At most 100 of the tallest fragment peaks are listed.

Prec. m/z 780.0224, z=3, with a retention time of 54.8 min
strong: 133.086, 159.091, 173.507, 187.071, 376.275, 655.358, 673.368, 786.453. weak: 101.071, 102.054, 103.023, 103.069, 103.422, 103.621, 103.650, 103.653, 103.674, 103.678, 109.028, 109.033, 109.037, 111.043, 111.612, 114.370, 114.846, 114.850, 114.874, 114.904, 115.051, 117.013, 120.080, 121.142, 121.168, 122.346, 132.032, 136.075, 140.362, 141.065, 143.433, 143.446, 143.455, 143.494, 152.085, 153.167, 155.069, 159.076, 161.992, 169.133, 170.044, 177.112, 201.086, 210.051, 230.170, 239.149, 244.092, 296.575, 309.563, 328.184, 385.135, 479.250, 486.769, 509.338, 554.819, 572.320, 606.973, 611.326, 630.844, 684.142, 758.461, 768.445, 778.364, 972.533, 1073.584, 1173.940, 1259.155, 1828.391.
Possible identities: {"(+229.16)-DNLTLWTSDTQGDEAEAGEG": "90%"}
Molecular formula: C94[13C]4H149N24[15N]O41 | Matched intensity: 48% | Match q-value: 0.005 | Source protein: 14-3-3 protein zeta/delta (YWHAZ, P63104) | Protein's organism: Homo sapiens | Observed mass: 2337.045 Da | Peptide ends: one end was not made by the enzyme | Residues whose order the peaks leave open: D1-L3, S8-G20
Explained peaks: 572.320 [b3], 673.368 [b4], 786.453 [b5], 972.533 [b6], 1073.584 [b7], 187.071 [y2-H2O], 244.092 [y3-H2O], 655.358 [b4-H2O], 768.445 [b5-H2O], 758.461 [a5], 201.086 [internal EA], 101.071 [imm Q], 102.054 [imm E], 159.091 [imm W], 230.170 [cleaved tag]

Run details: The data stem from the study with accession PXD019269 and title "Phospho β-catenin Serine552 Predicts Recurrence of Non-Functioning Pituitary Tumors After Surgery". Sample origin: Homo sapiens. Phosphoproteomic comparison of non-functioning pituitary neuroendocrine tumours grouped as non-invasive/non-recurrent, invasive and recurrent, aiming to find phosphorylation markers of recurrence after surgery. Tumour lysates were pooled per subgroup, TMT 4-plex labelled, combined, fractionated into 12 fractions and each fraction run in duplicate. Recorded for this sample: material: pituitary tumour tissue; clinical group: non-functioning pituitary tumour; extract: TiO2 phosphopeptide enrichment; tmt channels: non-invasive/non-recurrent (126), invasive (127, 129), recurrent (130); fraction: bRPLC fraction 12. Digestion protease: trypsin. Which instrument and fragmentation? LTQ Orbitrap and HCD.